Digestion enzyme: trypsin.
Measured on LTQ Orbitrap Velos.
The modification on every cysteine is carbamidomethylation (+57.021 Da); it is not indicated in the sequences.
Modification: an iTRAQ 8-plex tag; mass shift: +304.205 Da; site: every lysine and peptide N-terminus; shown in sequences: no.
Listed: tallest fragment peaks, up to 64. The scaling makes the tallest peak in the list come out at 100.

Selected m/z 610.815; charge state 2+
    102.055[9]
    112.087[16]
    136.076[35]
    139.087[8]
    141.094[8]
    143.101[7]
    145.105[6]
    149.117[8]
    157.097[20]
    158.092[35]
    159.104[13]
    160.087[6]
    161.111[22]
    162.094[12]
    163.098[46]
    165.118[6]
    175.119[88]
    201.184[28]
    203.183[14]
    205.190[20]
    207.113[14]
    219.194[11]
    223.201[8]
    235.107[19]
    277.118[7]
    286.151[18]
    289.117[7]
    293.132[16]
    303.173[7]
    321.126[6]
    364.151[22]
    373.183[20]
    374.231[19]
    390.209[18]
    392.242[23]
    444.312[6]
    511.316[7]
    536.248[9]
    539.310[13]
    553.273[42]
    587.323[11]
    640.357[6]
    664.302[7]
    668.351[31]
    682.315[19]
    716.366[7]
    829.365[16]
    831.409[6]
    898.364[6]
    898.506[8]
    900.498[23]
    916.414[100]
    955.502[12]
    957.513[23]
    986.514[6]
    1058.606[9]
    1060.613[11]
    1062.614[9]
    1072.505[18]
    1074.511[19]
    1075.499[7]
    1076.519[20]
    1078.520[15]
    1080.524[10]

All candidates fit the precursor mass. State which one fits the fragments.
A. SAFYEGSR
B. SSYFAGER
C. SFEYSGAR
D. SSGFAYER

Answer: C
Matched b and y ions: 2 for A, 2 for B, 9 for C and 2 for D.

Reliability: 99%
What each peak is: 102.055 imm E; 112.087 imm R-NH3; 136.076 imm Y; 158.092 y1-NH3; 175.119 y1; 286.151 y3-NH3; 303.173 y3; 373.183 y4-NH3; 390.209 y4; 392.242 b1; 511.316 a2; 536.248 y5-NH3; 539.310 b2; 553.273 y5; 640.357 a3; 664.302 y6-H2O; 668.351 b3; 682.315 y6; 829.365 y7; 831.409 b4